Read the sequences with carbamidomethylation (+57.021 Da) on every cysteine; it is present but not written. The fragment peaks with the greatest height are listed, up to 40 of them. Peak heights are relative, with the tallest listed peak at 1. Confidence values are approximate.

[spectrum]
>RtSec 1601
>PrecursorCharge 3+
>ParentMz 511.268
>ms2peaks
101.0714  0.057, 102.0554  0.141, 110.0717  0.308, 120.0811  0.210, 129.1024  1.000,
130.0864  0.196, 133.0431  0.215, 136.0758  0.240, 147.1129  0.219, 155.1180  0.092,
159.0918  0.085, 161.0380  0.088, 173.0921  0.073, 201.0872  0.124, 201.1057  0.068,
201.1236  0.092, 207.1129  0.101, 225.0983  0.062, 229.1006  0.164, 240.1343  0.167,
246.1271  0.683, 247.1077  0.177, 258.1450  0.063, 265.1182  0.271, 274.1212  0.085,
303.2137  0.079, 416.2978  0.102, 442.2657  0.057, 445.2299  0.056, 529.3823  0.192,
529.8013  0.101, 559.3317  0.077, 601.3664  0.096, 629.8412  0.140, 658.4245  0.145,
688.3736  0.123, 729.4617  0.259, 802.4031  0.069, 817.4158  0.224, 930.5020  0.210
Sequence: CLAEKLEEQQRK - high, 99%
Mods: only the fixed ones; Intensity explained: 52%; Bonds covered: 8 of 11; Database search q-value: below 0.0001; Protein match: Beta-1,3-galactosyl-O-glycosyl-glycoprotein beta-1,6-N-acetylglucosaminyltransferase 4 (Gcnt4, E9Q649); Location: 424-435; Species: Mus musculus; Order not fixed by the main ion series: C1-L2, A3-E4
Ion assignments: imm Q (101.0714) | imm E (102.0554) | y1-H2O+ (129.1024) | y1-NH3+ (130.0864) | a1+ (133.0431) | y1+ (147.1129) | a2+ (246.1271) | b2+ (274.1212) | y2+ (303.2137) | internal LAEK (442.2657) | y8++ (529.8013) | y4+ (559.3317) | y10++ (629.8412) | y5+ (688.3736) | y6+ (817.4158) | y7+ (930.5020)

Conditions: The material is from Mus musculus. Experimental condition: fraction: SAX fraction pH 11. Proteins were subjected to digestion with trypsin. Fragmentation technique: HCD.